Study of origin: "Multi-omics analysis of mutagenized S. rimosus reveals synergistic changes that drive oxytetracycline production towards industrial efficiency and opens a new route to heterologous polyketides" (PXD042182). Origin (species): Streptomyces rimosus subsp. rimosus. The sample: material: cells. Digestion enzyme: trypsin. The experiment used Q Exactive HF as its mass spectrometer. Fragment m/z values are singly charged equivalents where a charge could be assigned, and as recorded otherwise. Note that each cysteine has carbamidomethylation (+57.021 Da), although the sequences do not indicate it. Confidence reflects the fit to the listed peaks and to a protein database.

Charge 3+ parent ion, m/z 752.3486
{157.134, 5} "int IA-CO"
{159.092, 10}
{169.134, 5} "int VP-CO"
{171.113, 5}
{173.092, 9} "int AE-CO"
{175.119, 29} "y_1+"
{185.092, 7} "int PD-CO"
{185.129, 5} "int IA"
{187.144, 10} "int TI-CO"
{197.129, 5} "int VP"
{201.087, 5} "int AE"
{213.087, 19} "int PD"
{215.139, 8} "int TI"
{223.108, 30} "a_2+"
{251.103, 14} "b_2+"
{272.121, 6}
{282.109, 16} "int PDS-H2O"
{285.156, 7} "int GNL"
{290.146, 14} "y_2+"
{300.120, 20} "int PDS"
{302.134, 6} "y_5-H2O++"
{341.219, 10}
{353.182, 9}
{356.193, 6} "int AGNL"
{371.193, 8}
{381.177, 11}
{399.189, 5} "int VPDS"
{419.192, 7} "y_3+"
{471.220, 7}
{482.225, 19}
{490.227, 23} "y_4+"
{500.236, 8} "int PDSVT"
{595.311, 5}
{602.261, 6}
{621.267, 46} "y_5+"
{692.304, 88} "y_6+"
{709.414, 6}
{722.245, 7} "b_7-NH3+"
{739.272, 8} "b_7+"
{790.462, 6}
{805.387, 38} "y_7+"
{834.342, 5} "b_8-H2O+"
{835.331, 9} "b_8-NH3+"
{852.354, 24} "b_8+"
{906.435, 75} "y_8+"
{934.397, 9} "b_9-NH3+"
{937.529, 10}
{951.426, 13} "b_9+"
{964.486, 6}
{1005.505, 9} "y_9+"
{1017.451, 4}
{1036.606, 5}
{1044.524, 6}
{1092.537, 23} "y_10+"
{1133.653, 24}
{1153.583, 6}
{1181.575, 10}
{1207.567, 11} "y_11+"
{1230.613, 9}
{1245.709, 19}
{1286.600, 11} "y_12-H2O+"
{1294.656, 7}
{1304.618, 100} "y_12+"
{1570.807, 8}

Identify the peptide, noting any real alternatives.
SYMDAGNLVPDSVTIAMAEDR, probability 0.99

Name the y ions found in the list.
y1, y2, y3, y4, y5, y6, y7, y8, y9, y10, y11 and y12.

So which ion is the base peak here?
It is y_12+ at m/z 1304.618: the last 12 residues (PDSVTIAMAEDR), charge 1+.

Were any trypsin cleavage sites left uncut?
None present.

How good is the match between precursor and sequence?
The calculated m/z comes out at 752.3488, for an error of -0.3 ppm.